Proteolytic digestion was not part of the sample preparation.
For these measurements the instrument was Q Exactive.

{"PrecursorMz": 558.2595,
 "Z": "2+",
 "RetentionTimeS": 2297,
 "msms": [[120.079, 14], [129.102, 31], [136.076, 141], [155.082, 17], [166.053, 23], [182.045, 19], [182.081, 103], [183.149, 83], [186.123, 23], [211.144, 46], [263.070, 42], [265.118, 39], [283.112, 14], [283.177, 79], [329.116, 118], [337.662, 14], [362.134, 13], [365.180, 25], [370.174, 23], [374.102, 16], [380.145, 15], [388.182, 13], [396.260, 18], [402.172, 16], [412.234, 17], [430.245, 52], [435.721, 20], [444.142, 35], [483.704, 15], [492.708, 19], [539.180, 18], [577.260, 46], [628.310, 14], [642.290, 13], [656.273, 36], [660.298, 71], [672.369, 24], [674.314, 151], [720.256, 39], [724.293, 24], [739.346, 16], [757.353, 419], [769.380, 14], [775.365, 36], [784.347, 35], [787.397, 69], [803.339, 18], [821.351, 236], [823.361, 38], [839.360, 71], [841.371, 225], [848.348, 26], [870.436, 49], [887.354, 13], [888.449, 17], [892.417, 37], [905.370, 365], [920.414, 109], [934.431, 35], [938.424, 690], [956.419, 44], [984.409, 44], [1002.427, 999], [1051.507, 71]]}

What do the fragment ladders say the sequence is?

Neutral precursor mass: 1114.504 Da, from m/z 558.2595 at charge 2+.

y ladder, read from the C-terminal end, beginning with water plus a proton (19.018):
y1 182.081: +163.063 = Y
y2 329.116: +147.035 = M(+15.99)
y3 444.142: +115.026 = D
y5 720.256: +276.114 = a gap that may be E + F (this step gives no order)
y6 848.348: +128.092 = K
y7 905.370: +57.022 = G
y8 1002.427: +97.057 = P
Mass difference, last y ion to MH+: 113.08 = L/I

b series from the N-terminal end, starting value H+ (1.007):
b2 211.144: +210.137 = a gap that may be L/I + P (this step gives no order)
b4 396.260: +185.116 = a gap that may be G + K (this step gives no order)
b6 672.369: +276.109 = a gap that may be E + F (this step gives no order)
b7 787.397: +115.028 = D
b8 934.431: +147.034 = M(+15.99)
Mass difference, last b ion to MH+ minus H2O: 163.07 = Y

So far the sequence reads LPGK<276.109>DM[+15.9949]Y, with masses in place of the unread parts. Leu and Ile weigh the same, so both are written L.

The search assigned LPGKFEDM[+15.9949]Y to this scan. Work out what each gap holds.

Gap 276.109 -> FE (276.111)
The peptide's calculated mass is 1114.500 Da.

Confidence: 0.99
Marked peaks:
120.079 → imm(F)
136.076 → imm(Y)
155.082 → int PG
182.081 → y1+
183.149 → a2+
186.123 → int GK
211.144 → b2+
263.070 → int DM[+15.9949]
265.118 → y2-CH4SO+
283.177 → int PGK
329.116 → y2+
380.145 → y3-CH4SO+
396.260 → b4+
430.245 → int PGKF
444.142 → y3+
492.708 → y8-H2O++
539.180 → int FEDM[+15.9949]
672.369 → b6+
674.314 → int PGKFED
720.256 → y5+
769.380 → b7-H2O+
784.347 → y6-CH4SO+
787.397 → b7+
841.371 → y7-CH4SO+
848.348 → y6+
870.436 → b8-CH4SO+
887.354 → y7-H2O+
905.370 → y7+
934.431 → b8+
938.424 → y8-CH4SO+
984.409 → y8-H2O+
1002.427 → y8+